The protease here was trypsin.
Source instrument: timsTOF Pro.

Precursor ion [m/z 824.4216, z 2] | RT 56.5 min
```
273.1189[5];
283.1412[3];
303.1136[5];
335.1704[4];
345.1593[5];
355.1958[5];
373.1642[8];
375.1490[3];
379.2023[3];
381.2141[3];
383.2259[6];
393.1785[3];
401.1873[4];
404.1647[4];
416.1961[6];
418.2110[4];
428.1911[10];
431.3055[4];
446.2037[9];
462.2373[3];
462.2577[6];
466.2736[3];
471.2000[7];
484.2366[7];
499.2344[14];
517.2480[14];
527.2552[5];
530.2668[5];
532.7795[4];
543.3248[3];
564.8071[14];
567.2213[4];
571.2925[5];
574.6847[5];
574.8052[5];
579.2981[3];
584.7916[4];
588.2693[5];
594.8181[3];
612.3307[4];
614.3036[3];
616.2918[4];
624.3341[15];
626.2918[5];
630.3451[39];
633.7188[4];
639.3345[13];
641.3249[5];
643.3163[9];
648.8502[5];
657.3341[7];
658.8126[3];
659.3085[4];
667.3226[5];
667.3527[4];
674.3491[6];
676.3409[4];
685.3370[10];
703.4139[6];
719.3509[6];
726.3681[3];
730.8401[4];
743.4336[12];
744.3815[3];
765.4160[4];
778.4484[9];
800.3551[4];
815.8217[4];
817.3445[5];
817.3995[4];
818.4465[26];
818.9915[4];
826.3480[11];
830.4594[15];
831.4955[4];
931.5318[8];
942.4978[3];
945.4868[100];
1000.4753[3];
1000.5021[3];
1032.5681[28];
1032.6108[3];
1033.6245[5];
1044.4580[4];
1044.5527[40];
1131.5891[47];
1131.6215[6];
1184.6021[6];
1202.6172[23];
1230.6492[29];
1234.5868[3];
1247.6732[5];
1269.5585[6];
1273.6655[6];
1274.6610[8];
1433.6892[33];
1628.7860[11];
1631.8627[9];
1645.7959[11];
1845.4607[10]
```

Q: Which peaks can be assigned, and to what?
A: y4 462.26; y9 945.49; y10 +V 1044.55; y11 +S 1131.59; y12 +A 1202.62; y13 +A 1273.67; y14 +C(cam) 1433.69; b4 446.20; b5 +A 517.25; b8 +SVN 817.40; y12-H2O 1184.60; b4-H2O 428.19; b5-H2O 499.23; b7-H2O 685.34; b8-NH3 800.36; a4 418.21; int. LC(cam)AA 416.20; y13 iso1 1274.66

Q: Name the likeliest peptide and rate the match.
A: TLC(cam)AASVNGLQASIDK (prob. 99%)

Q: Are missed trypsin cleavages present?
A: Zero missed sites.

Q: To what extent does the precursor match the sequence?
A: Theory gives m/z 824.4222; the error is then -0.7 ppm.

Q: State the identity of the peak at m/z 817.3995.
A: That peak, m/z 817.3995, is b8: the first 8 residues (TLCAASVN), charge 1+.

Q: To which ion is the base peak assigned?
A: Ion y9 is the peak at m/z 945.4868: the last 9 residues (NGLQASIDK), charge 1+.